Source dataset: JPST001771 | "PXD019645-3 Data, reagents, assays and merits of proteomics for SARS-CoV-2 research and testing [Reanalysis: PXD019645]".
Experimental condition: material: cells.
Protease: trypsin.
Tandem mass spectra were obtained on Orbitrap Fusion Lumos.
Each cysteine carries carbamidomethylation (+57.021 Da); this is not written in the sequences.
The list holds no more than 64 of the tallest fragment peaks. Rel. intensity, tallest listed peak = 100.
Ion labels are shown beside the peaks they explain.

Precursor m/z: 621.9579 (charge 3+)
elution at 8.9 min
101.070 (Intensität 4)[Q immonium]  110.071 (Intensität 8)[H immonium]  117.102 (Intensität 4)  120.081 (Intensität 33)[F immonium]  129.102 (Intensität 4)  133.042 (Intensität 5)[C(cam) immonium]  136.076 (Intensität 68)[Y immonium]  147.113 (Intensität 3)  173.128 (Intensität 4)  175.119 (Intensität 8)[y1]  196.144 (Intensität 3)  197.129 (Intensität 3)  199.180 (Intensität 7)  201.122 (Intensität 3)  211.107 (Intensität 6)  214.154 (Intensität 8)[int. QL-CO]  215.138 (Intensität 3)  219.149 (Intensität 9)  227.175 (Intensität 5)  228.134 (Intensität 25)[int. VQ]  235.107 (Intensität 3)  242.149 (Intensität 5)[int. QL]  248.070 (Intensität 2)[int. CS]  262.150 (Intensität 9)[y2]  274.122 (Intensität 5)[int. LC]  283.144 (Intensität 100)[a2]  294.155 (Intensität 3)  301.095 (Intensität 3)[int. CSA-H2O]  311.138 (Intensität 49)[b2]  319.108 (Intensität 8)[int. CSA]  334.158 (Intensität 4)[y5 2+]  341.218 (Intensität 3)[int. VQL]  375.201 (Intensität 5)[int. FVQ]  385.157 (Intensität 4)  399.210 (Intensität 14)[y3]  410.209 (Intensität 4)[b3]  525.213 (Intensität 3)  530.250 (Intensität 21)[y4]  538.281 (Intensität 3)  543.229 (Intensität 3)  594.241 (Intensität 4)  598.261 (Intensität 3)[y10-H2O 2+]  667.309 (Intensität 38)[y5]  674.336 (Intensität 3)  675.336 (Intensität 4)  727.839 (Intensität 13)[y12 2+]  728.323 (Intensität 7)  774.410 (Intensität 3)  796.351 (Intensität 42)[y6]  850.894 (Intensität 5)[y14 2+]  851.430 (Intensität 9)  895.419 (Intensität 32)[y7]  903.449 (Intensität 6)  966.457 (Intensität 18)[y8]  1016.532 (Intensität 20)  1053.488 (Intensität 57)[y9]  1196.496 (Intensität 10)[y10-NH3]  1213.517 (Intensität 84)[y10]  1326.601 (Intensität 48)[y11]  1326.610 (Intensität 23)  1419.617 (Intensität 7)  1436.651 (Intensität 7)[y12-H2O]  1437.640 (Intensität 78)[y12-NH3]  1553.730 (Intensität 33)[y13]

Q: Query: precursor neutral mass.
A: Neutral mass: 1862.852 Da; formula: (m/z − 1.00728) × 3.

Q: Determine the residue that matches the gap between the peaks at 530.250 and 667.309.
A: The difference is 137.059, which corresponds to histidine (H), residue mass 137.059.

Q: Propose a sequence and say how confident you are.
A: YFVQLCSAVEHMHSR (0.99)

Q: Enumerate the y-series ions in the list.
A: y1, y2, y3, y4, y5, y6, y7, y8, y9, y10, y11, y12, y13 and y14.

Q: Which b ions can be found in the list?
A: b2 and b3.

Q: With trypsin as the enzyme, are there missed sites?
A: No.